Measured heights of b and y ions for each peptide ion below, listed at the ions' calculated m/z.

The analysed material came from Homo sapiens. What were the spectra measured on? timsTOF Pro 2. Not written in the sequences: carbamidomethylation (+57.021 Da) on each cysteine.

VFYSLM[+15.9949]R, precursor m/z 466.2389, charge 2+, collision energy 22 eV
247.144 / 210 "b2"
410.207 / 339 "b3"
435.238 / 197 "y3"
497.239 / 346 "b4"
522.270 / 434 "y4"
685.334 / 999 "y5"
832.402 / 339 "y6"

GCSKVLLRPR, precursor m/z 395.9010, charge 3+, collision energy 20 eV
272.172 / 285 "y2"
377.258 / 319 "y6(2+)"
441.306 / 222 "y7(2+)"
484.822 / 999 "y8(2+)"
532.255 / 220 "b5"
541.357 / 151 "y4"
645.339 / 172 "b6"
654.441 / 182 "y5"
753.509 / 357 "y6"

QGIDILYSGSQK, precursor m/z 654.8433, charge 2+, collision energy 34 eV
299.171 / 999 "b3"
414.198 / 316 "b4"
419.225 / 751 "y4"
506.257 / 914 "y5"
527.282 / 423 "b5"
640.366 / 423 "b6"
669.320 / 463 "y6"
782.404 / 909 "y7"
895.488 / 395 "y8"
1010.515 / 491 "y9"
1123.599 / 231 "y10"
1180.621 / 384 "y11"

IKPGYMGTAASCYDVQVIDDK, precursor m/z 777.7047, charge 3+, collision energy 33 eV
242.186 / 539 "b2"
262.140 / 999 "y2"
377.167 / 660 "y3"
490.251 / 400 "y4"
495.758 / 636 "b10(2+)"
589.319 / 502 "y5"
619.289 / 260 "b12(2+)"
627.787 / 715 "y10(2+)"
671.303 / 642 "y11(2+)"
700.820 / 54 "b13(2+)"
706.822 / 509 "y12(2+)"
717.378 / 381 "y6"
747.386 / 466 "b7"
758.334 / 557 "b14(2+)"
792.864 / 400 "y14(2+)"
807.868 / 672 "b15(2+)"
816.446 / 309 "y7"
848.433 / 145 "b8"
871.897 / 599 "b16(2+)"
919.471 / 388 "b9"
931.473 / 757 "y8"
977.974 / 54 "b18(2+)"
990.508 / 315 "b10"
1045.464 / 636 "y19(2+)"
1077.540 / 490 "b11"
1094.536 / 545 "y9"
1237.570 / 260 "b12"
1254.567 / 502 "y10"
1341.599 / 285 "y11"
1400.634 / 424 "b13"

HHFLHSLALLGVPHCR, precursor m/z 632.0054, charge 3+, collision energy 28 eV
275.125 / 360 "b2"
285.134 / 564 "y4(2+)"
363.179 / 357 "y6(2+)"
419.721 / 390 "y7(2+)"
422.194 / 337 "b3"
436.730 / 307 "b7(2+)"
472.248 / 385 "b8(2+)"
528.791 / 539 "b9(2+)"
569.261 / 999 "y4"
585.333 / 352 "b10(2+)"
613.843 / 287 "b11(2+)"
663.378 / 302 "b12(2+)"
668.330 / 115 "y5"
672.336 / 222 "b5"
725.351 / 495 "y6"
759.369 / 120 "b6"
810.446 / 310 "y14(2+)"
838.435 / 162 "y7"
872.453 / 295 "b7"
878.975 / 245 "y15(2+)"
943.490 / 482 "b8"
951.519 / 267 "y8"
1022.556 / 592 "y9"
1056.574 / 175 "b9"
1169.658 / 230 "b10"
1222.672 / 407 "y11"

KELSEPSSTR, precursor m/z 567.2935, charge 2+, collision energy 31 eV
258.145 / 364 "b2"
458.261 / 442 "b4"
547.283 / 999 "y5"
587.304 / 320 "b5"
676.326 / 311 "y6"
763.358 / 350 "y7"
876.442 / 346 "y8"
1005.485 / 315 "y9"

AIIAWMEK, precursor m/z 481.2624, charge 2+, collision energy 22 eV
276.155 / 129 "y2"
298.213 / 144 "b3"
369.250 / 117 "b4"
407.196 / 117 "y3"
555.329 / 192 "b5"
593.275 / 229 "y4"
664.312 / 289 "y5"
777.396 / 999 "y6"
890.480 / 108 "y7"

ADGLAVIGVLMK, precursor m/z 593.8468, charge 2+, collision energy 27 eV
244.093 / 666 "b3"
278.153 / 355 "y2"
357.177 / 433 "b4"
391.237 / 325 "y3"
428.214 / 417 "b5"
490.306 / 263 "y4"
527.282 / 466 "b6"
547.327 / 999 "y5"
640.366 / 336 "b7"
660.411 / 837 "y6"
697.388 / 184 "b8"
759.480 / 999 "y7"
796.456 / 249 "b9"
830.517 / 477 "y8"
909.540 / 144 "b10"
943.601 / 257 "y9"
1000.622 / 217 "y10"
1115.649 / 254 "y11"

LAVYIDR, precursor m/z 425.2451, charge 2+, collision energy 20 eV
284.197 / 442 "b3"
403.230 / 317 "y3"
447.260 / 147 "b4"
560.344 / 127 "b5"
566.293 / 982 "y4"
665.362 / 999 "y5"
675.371 / 172 "b6"
736.399 / 586 "y6"

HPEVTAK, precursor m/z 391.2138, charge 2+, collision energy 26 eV
235.119 / 959 "b2"
319.198 / 831 "y3"
418.266 / 583 "y4"
463.230 / 801 "b4"
547.309 / 950 "y5"
564.278 / 811 "b5"
635.315 / 880 "b6"
644.361 / 999 "y6"

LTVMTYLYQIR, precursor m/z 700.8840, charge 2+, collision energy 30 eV
314.207 / 724 "b3"
416.262 / 571 "y3"
445.248 / 698 "b4"
579.325 / 58 "y4"
692.409 / 666 "y5"
822.443 / 428 "b7"
855.472 / 534 "y6"
956.520 / 793 "y7"
985.506 / 143 "b8"
1087.560 / 222 "y8"
1186.629 / 999 "y9"